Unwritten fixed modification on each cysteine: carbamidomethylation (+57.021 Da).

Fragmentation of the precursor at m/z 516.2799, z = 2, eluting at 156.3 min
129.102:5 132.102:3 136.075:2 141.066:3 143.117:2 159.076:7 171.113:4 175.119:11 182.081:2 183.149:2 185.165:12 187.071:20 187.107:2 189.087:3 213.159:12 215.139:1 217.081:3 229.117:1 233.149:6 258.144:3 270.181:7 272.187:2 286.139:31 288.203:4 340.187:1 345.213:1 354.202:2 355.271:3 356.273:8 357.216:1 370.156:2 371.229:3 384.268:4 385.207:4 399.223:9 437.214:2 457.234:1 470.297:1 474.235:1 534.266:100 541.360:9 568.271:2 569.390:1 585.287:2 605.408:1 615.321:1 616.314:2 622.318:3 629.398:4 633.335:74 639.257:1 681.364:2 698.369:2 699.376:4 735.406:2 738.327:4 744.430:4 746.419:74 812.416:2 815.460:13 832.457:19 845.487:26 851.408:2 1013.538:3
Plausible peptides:
  GEVIVPFDR - 99%
Modified residues: none
Elemental formula: C47H74N12O14
Theoretical neutral mass: 1030.5447 Da
Precursor mass error: +0.5 ppm
Intensity explained: 71%
Backbone bonds with an ion: 6 of 8
Termini: one end was not made by the enzyme
Order not shown by the fragments: G1-E2, F7-D8
Explained peaks: [(159.076, "a2"), (175.119, "y1"), (185.165, "int VI-CO"), (187.071, "b2"), (213.159, "int VI"), (229.117, "int EV"), (258.144, "a3"), (286.139, "b3"), (371.229, "a4"), (399.223, "b4"), (437.214, "y3"), (534.266, "y4"), (615.321, "y5-H2O"), (616.314, "y5-NH3"), (633.335, "y5"), (746.419, "y6"), (845.487, "y7")]

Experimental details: The sample was taken from Schaalia odontolytica. Sample details: material: cell wall; medium: brain heart infusion (BHI) broth; time: 24 h growth; extract: mutanolysin-released cell wall proteins. Digest: trypsin. Note that the instrument was Orbitrap Fusion.